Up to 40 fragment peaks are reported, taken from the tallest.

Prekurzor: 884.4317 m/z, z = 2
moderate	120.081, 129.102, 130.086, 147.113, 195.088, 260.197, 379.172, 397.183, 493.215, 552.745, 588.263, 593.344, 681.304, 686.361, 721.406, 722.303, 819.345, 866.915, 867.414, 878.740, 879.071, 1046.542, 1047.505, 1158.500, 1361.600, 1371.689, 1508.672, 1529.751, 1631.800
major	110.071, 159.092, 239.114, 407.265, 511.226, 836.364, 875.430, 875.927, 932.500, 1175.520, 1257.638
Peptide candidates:
- HTGTNPNNPNGAWFLK (confidence 99%)
Mods: none | Formula: C79H114N24O23 | Calculated mass: 1766.8489 Da | Error: -0.0 ppm | Bond coverage: 11 of 15 | Neutral mass: 1766.849 Da
Annotation: 147.113 y1 | 260.197 y2 | 407.265 y3 | 593.344 y4 | 721.406 y6 | 932.500 y8 | 1046.542 y9 | 1257.638 y11 | 1371.689 y12 | 1529.751 y14 | 239.114 b2 | 397.183 b4 | 511.226 b5 | 836.364 b8 | 552.745 b11^2 | 1175.520 b12 | 588.263 b12^2 | 1361.600 b13 | 681.304 b13^2 | 1508.672 b14 | 129.102 y1-H2O | 130.086 y1-NH3 | 379.172 b4-H2O | 493.215 b5-H2O | 819.345 b8-NH3 | 1158.500 b12-NH3 | 875.430 prec-H2O^2 | 875.927 prec-NH3^2 | 110.071 Imm-H | 120.081 Imm-F | 159.092 Imm-W

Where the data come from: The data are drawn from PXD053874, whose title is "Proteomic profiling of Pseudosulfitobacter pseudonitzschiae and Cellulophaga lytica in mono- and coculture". The study covers Cellulophaga lytica and Pseudosulfitobacter pseudonitzschiae. Sample conditions: material: cells from agar colonies; medium: RMAR agar (1.2% agar). The peptides come from proteins digested with trypsin. Instrument used: Orbitrap Exploris 480. Fragmentation used: HCD.